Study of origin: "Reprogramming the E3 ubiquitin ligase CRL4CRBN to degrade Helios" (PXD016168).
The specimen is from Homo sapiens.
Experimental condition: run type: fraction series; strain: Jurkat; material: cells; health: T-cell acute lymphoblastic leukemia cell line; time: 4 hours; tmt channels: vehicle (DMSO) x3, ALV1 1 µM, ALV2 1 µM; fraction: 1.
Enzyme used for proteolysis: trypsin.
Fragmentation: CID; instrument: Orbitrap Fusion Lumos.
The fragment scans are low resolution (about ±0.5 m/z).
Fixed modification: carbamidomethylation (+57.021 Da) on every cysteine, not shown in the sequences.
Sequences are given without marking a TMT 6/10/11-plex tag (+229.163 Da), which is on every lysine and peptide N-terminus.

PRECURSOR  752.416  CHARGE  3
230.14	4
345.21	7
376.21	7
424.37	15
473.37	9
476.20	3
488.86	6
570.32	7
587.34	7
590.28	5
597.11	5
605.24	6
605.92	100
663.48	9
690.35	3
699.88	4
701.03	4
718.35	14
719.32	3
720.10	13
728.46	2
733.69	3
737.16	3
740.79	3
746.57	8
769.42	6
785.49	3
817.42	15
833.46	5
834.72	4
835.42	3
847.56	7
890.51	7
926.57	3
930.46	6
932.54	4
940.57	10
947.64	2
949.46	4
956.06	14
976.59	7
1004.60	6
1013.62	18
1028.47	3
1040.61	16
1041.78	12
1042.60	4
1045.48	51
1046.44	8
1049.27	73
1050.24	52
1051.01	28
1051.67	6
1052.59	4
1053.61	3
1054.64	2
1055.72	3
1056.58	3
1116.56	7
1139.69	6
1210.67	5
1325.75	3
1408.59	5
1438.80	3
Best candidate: DMNQVLDAYENKK 99%
Formula: C90[13C]12H166N21[15N]3O30S | Intensity explained: 54% | Bond coverage: 11 of 12 | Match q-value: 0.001 | From protein: Tryptophan--tRNA ligase, cytoplasmic (WARS1, P23381) | Protein positions: 142-154
Ions assigned: 345.21 = b1, 376.21 = y1, 424.37 = y3++, 476.20 = b2, 488.86 = y4++, 570.32 = y5++, 590.28 = b3, 605.92 = y6++, 663.48 = y7++, 690.35 = a4, 718.35 = b4, 719.32 = b4 iso1, 720.10 = y8++, 769.42 = y9++, 817.42 = b5, 833.46 = y10++, 847.56 = y3, 890.51 = y11++, 930.46 = b6, 940.57 = b12++, 956.06 = y12++, 976.59 = y4, 1028.47 = b7-NH3, 1045.48 = b7, 1046.44 = b7 iso1, 1116.56 = b8, 1139.69 = y5, 1210.67 = y6, 1325.75 = y7, 1408.59 = b10, 1438.80 = y8